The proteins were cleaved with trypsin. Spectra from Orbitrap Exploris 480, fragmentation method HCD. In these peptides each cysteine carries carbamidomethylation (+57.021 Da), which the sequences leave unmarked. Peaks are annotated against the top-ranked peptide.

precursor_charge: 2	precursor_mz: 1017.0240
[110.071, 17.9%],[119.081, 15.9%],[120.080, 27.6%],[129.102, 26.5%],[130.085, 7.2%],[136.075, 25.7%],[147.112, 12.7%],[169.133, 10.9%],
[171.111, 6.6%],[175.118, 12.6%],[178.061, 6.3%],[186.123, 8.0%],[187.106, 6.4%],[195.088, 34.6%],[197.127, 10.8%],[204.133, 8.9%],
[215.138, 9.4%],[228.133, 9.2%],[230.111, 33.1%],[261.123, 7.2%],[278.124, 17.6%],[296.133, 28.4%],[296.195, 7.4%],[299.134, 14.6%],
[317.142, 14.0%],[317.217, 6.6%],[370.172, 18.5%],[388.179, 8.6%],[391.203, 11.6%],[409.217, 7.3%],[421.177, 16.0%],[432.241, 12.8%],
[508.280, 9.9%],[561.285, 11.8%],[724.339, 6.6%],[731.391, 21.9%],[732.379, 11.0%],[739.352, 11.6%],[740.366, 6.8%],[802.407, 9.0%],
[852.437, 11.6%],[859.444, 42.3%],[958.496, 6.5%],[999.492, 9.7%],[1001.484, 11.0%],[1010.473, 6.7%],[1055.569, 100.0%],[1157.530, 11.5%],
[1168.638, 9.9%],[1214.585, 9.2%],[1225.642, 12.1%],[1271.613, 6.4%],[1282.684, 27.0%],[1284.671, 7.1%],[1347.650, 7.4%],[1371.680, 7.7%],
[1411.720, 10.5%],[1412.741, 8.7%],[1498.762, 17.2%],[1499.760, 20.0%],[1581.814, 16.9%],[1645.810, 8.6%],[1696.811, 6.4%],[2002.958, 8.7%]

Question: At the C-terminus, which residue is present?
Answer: Lysine, symbol K.

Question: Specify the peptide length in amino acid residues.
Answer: Residues: 21.

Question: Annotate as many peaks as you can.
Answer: 147.112 (y1); 204.133 (y2); 317.217 (y3); 432.241 (y4); 561.285 (y5); 731.391 (y7); 859.444 (y9); 958.496 (y10); 1055.569 (y11); 1168.638 (y12); 1282.684 (y14); 1411.720 (y15); 1498.762 (y16); 1645.810 (y17); 230.111 (b2); 317.142 (b3); 388.179 (b4); 129.102 (y1-H2O); 130.085 (y1-NH3); 186.123 (y2-H2O); 187.106 (y2-NH3); 299.134 (b3-H2O); 370.172 (b4-H2O); 1157.530 (b12-NH3); 169.133 (internal-PV-CO); 171.111 (internal-GL); 197.127 (internal-PV); 228.133 (internal-GGL); 120.080 (immonium F); 1499.760 (y16 13C)

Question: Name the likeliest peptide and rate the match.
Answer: TQSAFSEGGLPVGAGLEDLGK, 0.90

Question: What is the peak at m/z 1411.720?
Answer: It is y15 at m/z 1411.720: the last 15 residues (EGGLPVGAGLEDLGK), charge 1+.

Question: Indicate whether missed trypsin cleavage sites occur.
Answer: No.